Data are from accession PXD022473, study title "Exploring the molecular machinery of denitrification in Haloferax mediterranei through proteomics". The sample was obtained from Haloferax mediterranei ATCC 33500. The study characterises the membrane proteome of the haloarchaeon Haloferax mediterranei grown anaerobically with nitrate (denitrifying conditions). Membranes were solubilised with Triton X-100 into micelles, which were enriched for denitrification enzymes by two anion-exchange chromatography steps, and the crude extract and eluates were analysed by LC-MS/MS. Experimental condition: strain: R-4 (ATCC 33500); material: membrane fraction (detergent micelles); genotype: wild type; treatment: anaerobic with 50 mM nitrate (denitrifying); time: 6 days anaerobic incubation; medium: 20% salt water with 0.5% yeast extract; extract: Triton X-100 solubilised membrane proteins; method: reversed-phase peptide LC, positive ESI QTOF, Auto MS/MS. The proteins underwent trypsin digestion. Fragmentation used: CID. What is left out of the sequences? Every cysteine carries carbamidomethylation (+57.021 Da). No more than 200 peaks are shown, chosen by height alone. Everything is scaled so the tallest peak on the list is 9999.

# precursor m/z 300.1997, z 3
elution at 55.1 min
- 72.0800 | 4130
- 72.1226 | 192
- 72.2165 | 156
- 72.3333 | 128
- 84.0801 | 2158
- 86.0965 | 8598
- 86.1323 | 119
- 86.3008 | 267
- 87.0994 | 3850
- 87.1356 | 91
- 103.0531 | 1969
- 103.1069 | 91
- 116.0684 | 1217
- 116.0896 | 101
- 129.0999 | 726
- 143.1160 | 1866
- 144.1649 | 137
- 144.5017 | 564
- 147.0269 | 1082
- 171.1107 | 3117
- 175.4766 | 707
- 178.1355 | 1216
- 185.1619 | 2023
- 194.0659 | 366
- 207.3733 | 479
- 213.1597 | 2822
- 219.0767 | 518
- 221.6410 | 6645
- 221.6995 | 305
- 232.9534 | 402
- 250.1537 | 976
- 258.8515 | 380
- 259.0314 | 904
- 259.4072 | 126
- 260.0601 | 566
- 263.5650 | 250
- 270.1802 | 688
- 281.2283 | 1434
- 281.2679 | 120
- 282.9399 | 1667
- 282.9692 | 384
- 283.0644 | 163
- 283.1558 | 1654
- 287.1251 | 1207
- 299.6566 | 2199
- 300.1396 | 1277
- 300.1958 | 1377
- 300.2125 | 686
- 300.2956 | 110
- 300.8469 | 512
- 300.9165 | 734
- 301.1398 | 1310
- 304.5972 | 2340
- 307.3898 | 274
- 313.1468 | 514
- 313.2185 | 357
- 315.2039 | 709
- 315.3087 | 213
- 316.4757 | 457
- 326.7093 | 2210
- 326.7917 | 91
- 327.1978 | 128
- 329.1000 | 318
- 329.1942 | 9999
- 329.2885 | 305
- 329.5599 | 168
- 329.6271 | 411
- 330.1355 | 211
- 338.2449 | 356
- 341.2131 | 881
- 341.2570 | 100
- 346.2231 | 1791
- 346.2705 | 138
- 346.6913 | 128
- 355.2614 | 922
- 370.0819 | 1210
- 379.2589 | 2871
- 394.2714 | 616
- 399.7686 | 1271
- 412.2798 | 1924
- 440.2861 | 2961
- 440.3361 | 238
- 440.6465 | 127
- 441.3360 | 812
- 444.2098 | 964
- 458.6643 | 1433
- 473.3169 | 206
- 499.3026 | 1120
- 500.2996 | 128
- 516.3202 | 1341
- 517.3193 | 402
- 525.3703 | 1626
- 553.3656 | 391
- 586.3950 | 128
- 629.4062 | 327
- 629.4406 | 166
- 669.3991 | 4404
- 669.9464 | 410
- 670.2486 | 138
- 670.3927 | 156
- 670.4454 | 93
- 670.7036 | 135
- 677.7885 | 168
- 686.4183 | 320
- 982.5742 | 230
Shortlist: {"VLGLGLK(carb)R": "probable, 85%", "other": "unlikely, 15%"}
Mods: carbamylation on K7
Precursor error: +1.4 ppm
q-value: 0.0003
Protein: Zinc-dependent metalloprotease (HFX_2780, I3R896)
Residues: 263-270
Protein's organism: Haloferax mediterranei
Neutral mass: 897.577 Da
Assigned peaks:
- y2-NH3+, 329.19
- Imm-L/I, 86.10
- y3-NH3++, 221.64
- y6-NH3+, 669.40
- Imm-V, 72.08
- internal LG, 171.11
- b5+, 440.29
- b2+, 213.16
- a2+, 185.16
- internal LG-CO, 143.12
- y2+, 346.22
- a6+, 525.37
- parent+++, 300.20
- y4+, 516.32
- y4-NH3+, 499.30
- y4-NH3++, 250.15
- y5++, 315.20
- b3+, 270.18
- y4+ isotope, 517.32
- b6+, 553.37
- y5+, 629.41
- y6+, 686.42